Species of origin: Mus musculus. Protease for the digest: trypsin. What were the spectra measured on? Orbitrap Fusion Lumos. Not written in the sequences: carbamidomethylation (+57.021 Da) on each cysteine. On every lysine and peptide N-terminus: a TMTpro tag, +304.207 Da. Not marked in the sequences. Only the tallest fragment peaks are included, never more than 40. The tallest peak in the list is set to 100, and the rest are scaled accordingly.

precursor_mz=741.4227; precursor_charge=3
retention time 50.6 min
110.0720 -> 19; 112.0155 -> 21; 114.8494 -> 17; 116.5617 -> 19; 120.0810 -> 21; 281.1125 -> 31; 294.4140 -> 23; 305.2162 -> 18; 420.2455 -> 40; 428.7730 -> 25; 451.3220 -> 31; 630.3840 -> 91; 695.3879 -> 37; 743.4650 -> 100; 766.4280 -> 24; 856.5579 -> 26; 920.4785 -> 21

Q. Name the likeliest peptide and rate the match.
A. DPLILEEQLTADEK (prob. 0.99)

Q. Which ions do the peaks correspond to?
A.
305.2162 → cleaved tag
420.2455 → b1
451.3220 → y1
630.3840 → b3
695.3879 → y3
743.4650 → b4
766.4280 → y4
856.5579 → b5

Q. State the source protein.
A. Glutaryl-CoA dehydrogenase, mitochondrial (Gcdh, Q60759), residues 52 to 65.